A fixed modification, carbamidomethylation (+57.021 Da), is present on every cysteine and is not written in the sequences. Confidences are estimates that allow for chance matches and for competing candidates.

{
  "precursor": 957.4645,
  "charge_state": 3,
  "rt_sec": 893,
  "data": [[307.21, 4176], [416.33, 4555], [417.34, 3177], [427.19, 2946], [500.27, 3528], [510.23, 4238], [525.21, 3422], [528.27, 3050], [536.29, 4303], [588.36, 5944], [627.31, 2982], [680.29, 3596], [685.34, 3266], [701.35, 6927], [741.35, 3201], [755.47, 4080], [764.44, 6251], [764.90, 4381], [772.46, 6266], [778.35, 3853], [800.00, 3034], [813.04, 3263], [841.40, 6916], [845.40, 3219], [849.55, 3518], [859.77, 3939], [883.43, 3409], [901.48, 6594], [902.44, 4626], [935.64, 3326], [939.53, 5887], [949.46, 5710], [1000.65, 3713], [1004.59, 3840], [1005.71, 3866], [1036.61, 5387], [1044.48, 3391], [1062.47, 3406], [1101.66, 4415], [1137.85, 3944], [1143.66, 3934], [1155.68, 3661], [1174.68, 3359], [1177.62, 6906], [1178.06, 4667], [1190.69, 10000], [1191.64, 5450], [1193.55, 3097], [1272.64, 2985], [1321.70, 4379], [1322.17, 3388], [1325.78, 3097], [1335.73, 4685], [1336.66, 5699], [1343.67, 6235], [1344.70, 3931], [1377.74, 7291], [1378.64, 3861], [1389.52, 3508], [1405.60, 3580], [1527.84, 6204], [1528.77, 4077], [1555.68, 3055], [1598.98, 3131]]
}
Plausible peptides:
#1 TKSEAPAEETVEAPAEETVEAPAEEKK (confidence 99%)
PTMs: none; Molecular formula: C121H196N30O50; Calculated mass: 2869.3717 Da; Intensity explained: 31%; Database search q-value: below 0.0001; Precursor neutral mass: 2869.372 Da; Residues the ladder does not order: T1-A5, P6-A7, E8-T10, P14-E17, P22-K27
Peak labels: 701.35: y6, 772.46: y7, 901.48: y8, 1000.65: y9, 1101.66: y10, 1527.84: y14, 764.44: y14 2+, 510.23: y14 3+, 800.00: y15 2+, 1177.62: y22 2+, 685.34: b7, 1044.48: b10, 1143.66: b11, 1272.64: b12, 1343.67: b13, 902.44: y8 M+1, 1344.70: b13 M+1, 1528.77: y14 M+1

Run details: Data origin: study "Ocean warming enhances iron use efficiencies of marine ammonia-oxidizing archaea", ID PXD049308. Sample from Nitrosopumilus maritimus SCM1. The sample: strain: SCM1; material: whole cells; medium: trace metal clean medium with 1 mM ammonia. Proteins were digested with trypsin. What were the spectra measured on? Orbitrap Fusion. MS2 resolution: low (0.5 m/z tolerance).